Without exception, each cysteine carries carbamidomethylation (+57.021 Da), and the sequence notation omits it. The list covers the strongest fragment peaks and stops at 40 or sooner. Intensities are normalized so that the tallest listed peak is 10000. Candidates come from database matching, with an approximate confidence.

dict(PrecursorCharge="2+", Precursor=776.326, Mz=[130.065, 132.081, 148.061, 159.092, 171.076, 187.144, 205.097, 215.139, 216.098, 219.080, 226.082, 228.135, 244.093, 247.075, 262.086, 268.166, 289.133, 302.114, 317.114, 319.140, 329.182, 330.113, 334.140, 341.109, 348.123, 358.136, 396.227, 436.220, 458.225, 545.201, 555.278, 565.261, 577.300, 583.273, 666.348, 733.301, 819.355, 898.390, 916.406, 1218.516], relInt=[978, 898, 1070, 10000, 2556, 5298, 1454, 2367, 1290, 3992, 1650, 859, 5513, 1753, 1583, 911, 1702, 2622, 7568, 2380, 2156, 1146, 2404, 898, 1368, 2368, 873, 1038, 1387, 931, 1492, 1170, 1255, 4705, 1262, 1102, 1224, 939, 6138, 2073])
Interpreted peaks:
m/z 148.06: y1 +E
m/z 334.14: y2 +W
m/z 819.36: y7
m/z 916.41: y8 +P
m/z 247.08: b2 +DM
m/z 348.12: b3 +T
m/z 733.30: b6 +CKP
m/z 1218.52: b11
m/z 898.39: y8-H2O
m/z 330.11: b3-H2O
m/z 219.08: a2
m/z 583.27: internal-PPGTTE
m/z 159.09: imm. W
Rank 1: DMTCKPPGTTEWE - 0.99
Elemental formula: C65H98N16O24S2 | Cleavages seen: 6 of 12 | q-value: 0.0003 | Organism: Caenorhabditis elegans | Precursor neutral mass: 1550.637 Da | Order taken from the database: D1-M2, C4-K5, P7-E11

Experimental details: Organism: Caenorhabditis elegans. Sample details: strain: syp-4::ha(ie29); gfp::cosa-1(meIs8); genotype: HA-tagged SYP-4, GFP-tagged COSA-1; material: meiotic nuclei from germline; time: young adult (48 hours after L1); medium: peptone-enriched nematode growth medium with E. coli OP50; treatment: bait: anti-HA antibody (SYP-4::HA); extract: anti-HA immunoprecipitation, in-gel digestion. Protein cleavage by chymotrypsin.